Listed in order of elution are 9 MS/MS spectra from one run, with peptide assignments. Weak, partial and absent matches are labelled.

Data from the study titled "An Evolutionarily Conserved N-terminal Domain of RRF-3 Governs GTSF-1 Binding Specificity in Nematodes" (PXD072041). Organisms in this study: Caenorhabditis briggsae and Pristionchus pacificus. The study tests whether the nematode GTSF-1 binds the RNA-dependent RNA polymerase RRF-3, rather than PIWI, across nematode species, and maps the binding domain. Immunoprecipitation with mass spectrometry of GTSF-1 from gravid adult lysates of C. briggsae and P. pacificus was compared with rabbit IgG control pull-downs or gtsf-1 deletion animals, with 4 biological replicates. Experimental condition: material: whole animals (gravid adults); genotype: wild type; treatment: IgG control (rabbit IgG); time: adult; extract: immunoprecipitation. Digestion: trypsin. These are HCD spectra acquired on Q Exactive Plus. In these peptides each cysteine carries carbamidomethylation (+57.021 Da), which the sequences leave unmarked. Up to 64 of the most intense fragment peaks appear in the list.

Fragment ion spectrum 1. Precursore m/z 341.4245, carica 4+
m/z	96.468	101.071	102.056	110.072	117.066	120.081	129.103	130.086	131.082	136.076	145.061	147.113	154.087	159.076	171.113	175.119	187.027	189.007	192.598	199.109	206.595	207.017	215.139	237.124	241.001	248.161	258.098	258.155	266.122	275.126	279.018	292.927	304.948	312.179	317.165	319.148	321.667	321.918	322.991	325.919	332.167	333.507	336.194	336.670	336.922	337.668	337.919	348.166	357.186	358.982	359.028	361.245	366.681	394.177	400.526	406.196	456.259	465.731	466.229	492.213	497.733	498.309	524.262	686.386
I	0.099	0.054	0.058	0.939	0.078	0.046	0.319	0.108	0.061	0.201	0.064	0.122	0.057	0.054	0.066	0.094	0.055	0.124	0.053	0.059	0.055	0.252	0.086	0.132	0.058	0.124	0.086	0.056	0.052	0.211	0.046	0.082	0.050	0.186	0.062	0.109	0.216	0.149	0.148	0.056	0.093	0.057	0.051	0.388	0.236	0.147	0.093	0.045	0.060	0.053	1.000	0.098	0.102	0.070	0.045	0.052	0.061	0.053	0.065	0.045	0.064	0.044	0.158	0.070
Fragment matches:
y1	147.11
y2	248.16
y3	361.25
y4	498.31
y6	686.39
b2	275.13
b3 2+	206.60
y1-H2O	129.10
y1-NH3	130.09
b3-H2O	394.18
b8-H2O 2+	492.21
precursor-H2O 4+	336.67
Imm-H	110.07
Imm-Y	136.08
precursor-H2O 4+ isotope	336.92
Rank 1: HHHTYTSHLTK at M+1 (confidence 95%)
Residues whose order the peaks leave open: T4-Y5, T6-S7

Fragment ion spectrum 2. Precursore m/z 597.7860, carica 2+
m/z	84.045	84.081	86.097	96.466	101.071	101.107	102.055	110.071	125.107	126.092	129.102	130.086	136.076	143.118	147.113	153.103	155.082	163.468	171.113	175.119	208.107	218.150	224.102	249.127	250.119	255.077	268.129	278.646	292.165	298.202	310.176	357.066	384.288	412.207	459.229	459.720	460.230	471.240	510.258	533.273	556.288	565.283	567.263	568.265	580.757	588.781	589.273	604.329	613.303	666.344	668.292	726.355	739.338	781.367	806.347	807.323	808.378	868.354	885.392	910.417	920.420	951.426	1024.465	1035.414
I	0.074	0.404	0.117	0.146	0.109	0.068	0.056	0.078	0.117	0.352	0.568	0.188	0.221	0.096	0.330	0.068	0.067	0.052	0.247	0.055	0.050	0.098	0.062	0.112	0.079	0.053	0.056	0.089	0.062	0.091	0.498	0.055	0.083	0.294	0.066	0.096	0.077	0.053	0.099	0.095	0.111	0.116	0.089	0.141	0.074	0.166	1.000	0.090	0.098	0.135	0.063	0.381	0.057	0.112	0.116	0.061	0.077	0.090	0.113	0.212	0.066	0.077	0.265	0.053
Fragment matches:
y1	147.11
y2	310.18
y4	510.26
y6	666.34
y7	781.37
y8	910.42
y9	1024.47
b1	171.11
b8	885.39
y1-H2O	129.10
y1-NH3	130.09
y2-H2O	292.17
b2-NH3	268.13
b6-NH3	668.29
a1	143.12
precursor-H2O 2+	588.78
precursor-NH3 2+	589.27
Imm-E-H2O	84.05
Imm-K-NH3	84.08
Imm-K	101.11
Imm-E	102.06
Imm-Y	136.08
Rank 1: [Acetyl]-KNEDGVAEYK (confidence 90%)
Residues whose order the peaks leave open: G5-V6, A7-E8

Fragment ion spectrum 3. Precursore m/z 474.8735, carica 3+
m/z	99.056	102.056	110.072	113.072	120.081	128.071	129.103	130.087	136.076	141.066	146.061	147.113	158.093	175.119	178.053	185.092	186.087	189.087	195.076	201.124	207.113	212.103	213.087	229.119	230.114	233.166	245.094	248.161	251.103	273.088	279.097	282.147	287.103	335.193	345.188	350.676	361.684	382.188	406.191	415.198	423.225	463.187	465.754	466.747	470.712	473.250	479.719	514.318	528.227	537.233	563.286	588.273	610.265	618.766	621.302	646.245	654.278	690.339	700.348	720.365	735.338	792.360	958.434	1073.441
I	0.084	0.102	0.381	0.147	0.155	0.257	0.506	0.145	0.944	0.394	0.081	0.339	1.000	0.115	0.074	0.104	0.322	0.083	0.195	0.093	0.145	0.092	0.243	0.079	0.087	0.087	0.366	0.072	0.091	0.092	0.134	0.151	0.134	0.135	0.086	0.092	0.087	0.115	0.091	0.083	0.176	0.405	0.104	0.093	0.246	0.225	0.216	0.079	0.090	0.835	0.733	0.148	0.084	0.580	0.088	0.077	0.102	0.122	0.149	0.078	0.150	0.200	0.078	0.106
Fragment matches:
y1	147.11
y2	248.16
y3	335.19
y5	563.29
y5 2+	282.15
y6	700.35
y6 2+	350.68
y7 2+	415.20
y8	958.43
y8 2+	479.72
y9 2+	537.23
y10 2+	618.77
y11 2+	654.28
b2	186.09
y1-H2O	129.10
y1-NH3	130.09
y7-H2O 2+	406.19
y8-H2O 2+	470.71
y9-H2O 2+	528.23
a2	158.09
internal ST	189.09
internal YD-CO	251.10
internal YD	279.10
Imm-E	102.06
Imm-H	110.07
Imm-Y	136.08
Rank 1: NAYDEEHPMSTK at M+1 (confidence 99%)
Residues whose order the peaks leave open: P8-M9

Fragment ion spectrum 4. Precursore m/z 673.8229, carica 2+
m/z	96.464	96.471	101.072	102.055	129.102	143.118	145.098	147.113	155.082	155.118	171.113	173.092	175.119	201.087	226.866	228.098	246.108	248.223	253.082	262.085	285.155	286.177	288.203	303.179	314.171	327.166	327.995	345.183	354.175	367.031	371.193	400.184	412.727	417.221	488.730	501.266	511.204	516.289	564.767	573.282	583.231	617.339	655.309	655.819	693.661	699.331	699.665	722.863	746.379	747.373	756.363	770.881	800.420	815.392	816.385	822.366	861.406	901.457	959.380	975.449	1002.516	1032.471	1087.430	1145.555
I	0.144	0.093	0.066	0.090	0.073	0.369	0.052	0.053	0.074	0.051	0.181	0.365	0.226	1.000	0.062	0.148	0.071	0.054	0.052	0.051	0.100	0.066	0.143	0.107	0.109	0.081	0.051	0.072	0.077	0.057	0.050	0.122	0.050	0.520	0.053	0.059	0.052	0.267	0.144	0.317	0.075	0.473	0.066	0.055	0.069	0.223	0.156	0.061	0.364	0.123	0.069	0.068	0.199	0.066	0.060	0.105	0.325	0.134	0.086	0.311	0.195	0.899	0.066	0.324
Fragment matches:
y1	175.12
y2	303.18
y3	417.22
y4	516.29
y5	617.34
y6	746.38
y7	861.41
y8	975.45
y9	1032.47
y10	1145.56
y10 2+	573.28
b2	201.09
b3	314.17
b4	371.19
y10-NH3 2+	564.77
b6-NH3	583.23
a2	173.09
a3	286.18
internal LG-CO	143.12
internal LG	171.11
internal LGN	285.16
internal LGND	400.18
Imm-Q	101.07
Imm-E	102.06
Rank 1: AELGNDETVNQR at M+1 (confidence 99%)
Residues whose order the peaks leave open: A1-E2

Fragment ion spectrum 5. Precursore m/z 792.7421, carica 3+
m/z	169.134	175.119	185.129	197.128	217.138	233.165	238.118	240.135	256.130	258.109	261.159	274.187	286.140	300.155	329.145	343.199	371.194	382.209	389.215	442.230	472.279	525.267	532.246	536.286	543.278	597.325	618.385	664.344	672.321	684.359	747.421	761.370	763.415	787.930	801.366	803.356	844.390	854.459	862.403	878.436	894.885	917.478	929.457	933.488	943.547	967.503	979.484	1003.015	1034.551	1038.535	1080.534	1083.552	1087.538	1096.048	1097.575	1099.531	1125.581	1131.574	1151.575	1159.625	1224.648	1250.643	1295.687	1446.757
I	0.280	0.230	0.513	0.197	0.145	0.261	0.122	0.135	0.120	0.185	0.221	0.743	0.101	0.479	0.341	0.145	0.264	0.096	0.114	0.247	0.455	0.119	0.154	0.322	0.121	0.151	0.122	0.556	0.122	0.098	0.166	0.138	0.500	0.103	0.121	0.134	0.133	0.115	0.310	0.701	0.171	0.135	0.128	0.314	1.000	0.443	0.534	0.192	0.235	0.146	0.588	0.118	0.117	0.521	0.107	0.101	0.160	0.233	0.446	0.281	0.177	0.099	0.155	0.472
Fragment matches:
y1	175.12
y2	274.19
y3	389.22
y4	536.29
y5	664.34
y6	763.42
y6 2+	382.21
y7	878.44
y8	979.48
y9	1080.53
y10	1151.58
y11	1250.64
y13	1446.76
y14 2+	787.93
y17 2+	967.50
y18 2+	1003.02
y19 2+	1038.54
y20 2+	1096.05
y21 2+	1131.57
b2	185.13
b3	300.16
b4	371.19
b5	442.23
b6	543.28
b7	672.32
b8	801.37
b9	929.46
b11	1125.58
b12	1224.65
b13	1295.69
y20-NH3 2+	1087.54
b6-H2O	525.27
a4	343.20
internal PV-CO	169.13
internal PV	197.13
internal ADA	258.11
internal ADAA	329.15
Rank 1: IADAATEEKPVVATTDVQFDVR at M+1 (confidence 99%)
Residues whose order the peaks leave open: P10-V11

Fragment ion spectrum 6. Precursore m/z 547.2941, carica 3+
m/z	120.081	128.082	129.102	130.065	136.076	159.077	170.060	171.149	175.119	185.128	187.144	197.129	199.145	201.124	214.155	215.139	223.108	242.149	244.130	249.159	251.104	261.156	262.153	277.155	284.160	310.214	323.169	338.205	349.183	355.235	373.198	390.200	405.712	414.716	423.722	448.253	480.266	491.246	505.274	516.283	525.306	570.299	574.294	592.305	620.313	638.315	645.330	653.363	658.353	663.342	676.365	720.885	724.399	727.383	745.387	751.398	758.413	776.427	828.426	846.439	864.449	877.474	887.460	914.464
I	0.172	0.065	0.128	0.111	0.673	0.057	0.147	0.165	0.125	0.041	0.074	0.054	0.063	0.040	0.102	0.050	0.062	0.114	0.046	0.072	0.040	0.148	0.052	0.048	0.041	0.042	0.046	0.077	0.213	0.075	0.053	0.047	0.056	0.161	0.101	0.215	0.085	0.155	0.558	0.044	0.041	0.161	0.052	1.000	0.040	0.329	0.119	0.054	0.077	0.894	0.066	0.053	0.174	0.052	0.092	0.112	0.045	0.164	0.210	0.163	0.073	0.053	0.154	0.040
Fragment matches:
y2	261.16
y3	390.20
y4	491.25
y5	638.32
y6	751.40
y7	914.46
b6	653.36
b7	724.40
b8	887.46
y1-H2O	129.10
y2-NH3	244.13
internal PLAAY	516.28
Imm-F	120.08
Imm-Y	136.08
Rank 1: NEKPLAAYIFTENK at M+2 (confidence 99%)
Residues whose order the peaks leave open: N1-A6, N13-K14

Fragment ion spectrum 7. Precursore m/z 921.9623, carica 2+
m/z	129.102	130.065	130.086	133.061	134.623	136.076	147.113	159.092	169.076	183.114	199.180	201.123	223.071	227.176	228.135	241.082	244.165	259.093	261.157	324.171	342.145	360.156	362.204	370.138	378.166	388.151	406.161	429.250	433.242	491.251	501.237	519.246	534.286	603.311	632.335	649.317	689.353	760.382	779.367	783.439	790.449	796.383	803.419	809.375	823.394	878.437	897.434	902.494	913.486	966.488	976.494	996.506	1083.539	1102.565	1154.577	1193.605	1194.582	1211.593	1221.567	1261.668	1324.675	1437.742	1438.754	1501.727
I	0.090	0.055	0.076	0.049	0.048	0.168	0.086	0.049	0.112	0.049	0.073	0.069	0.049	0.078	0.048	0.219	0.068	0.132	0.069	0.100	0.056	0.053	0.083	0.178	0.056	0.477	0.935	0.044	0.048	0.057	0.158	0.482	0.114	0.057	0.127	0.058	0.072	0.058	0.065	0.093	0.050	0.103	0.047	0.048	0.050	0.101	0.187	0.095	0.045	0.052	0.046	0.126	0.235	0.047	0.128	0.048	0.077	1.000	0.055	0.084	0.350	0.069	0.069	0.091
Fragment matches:
y1	147.11
y2	261.16
y3	362.20
y4	433.24
y5	534.29
y6	649.32
y7	796.38
y8	897.43
y9	996.51
y10	1083.54
y11	1154.58
y12	1211.59
y13	1324.68
b2	259.09
b3	406.16
b4	519.25
b5	632.34
b6	689.35
b7	760.38
y1-H2O	129.10
y1-NH3	130.09
y7-NH3	779.37
b2-H2O	241.08
b3-H2O	388.15
b4-H2O	501.24
a3	378.17
a4	491.25
internal VT-H2O	183.11
internal LI-CO	199.18
internal VT	201.12
internal LI	227.18
Rank 1: [Acetyl]-ESFLIGASVTFDTATNK (confidence 90%)
Residues whose order the peaks leave open: E1-S2

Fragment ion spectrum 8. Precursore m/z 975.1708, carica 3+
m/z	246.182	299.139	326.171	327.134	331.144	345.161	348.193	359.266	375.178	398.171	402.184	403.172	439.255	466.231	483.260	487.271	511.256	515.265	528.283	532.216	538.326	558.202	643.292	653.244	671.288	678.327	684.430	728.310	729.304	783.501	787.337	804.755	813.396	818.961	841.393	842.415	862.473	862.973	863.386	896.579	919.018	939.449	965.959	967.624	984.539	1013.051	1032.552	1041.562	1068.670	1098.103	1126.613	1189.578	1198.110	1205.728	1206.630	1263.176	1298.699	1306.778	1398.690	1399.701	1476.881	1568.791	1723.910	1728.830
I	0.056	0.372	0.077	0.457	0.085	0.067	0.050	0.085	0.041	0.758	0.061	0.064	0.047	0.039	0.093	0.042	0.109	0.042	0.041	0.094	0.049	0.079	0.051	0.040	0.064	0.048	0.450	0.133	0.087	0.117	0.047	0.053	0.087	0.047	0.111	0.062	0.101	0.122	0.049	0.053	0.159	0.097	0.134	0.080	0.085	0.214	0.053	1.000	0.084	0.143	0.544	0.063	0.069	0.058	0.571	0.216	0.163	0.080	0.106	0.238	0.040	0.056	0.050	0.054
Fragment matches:
y2	246.18
y3	359.27
y6	684.43
y7	783.50
y8	896.58
y9	967.62
y10	1068.67
y11	1205.73
y12	1306.78
y14	1476.88
y15 2+	818.96
y16 2+	862.47
y17 2+	919.02
y18 2+	984.54
y19 2+	1013.05
y20 2+	1041.56
y21 2+	1098.10
y22 2+	1126.61
y23 2+	1206.63
y24 2+	1263.18
y25 2+	1298.70
b2	327.13
b3	398.17
b4	511.26
b5	671.29
b6	728.31
b7	841.39
y20-H2O 2+	1032.55
y23-NH3 2+	1198.11
a2	299.14
a4	483.26
a5	643.29
a7	813.40
internal PLD	326.17
internal LCG	331.14
internal ALC	345.16
internal YAL	348.19
internal ALCG	402.18
internal PLDL	439.26
internal PLDLV	538.33
y16 2+ isotope	862.97
Rank 1: YYALCGIGGMLSCGITHTAIVPLDLVK at M+1 (confidence 99%)
Residues whose order the peaks leave open: G14-I15, P22-D24, V26-K27

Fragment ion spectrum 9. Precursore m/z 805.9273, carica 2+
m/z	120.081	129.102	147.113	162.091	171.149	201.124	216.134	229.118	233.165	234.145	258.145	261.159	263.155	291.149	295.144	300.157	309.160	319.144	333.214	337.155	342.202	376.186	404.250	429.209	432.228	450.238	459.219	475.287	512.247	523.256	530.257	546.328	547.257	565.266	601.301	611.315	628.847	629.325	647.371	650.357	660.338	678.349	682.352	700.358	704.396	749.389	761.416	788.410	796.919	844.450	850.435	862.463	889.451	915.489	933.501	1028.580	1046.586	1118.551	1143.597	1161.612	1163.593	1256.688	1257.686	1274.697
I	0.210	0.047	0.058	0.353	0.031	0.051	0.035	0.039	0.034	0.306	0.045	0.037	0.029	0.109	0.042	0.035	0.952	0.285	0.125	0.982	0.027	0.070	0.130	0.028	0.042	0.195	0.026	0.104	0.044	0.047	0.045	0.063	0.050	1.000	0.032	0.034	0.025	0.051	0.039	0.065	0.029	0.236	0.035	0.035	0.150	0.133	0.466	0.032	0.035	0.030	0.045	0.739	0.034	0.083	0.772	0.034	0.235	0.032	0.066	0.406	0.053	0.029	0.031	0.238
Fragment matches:
y1	147.11
y2	234.15
y3	333.21
y4	404.25
y5	475.29
y6	546.33
y7	647.37
y8	704.40
y9	761.42
y10	862.46
y11	933.50
y12	1046.59
y13	1161.61
y14	1274.70
b2	337.16
b3	450.24
b4	565.27
b5	678.35
b6	749.39
b7	850.44
y1-H2O	129.10
y2-H2O	216.13
y10-H2O	844.45
y11-H2O	915.49
y12-H2O	1028.58
y13-H2O	1143.60
y14-H2O	1256.69
y14-H2O 2+	628.85
b2-H2O	319.14
b3-H2O	432.23
b4-H2O	547.26
b5-H2O	660.34
b8-H2O	889.45
b11-H2O	1118.55
a1	162.09
a2	309.16
a5	650.36
precursor-H2O 2+	796.92
internal LD-CO	201.12
internal LD	229.12
internal FL-CO	233.17
internal AVS	258.15
internal FL	261.16
internal DLA	300.16
internal LDL	342.20
internal FLD	376.19
Imm-F	120.08
y14-H2O isotope	1257.69
Rank 1: [Acetyl]-FFLDLATGGTAAAVSK (confidence 55%)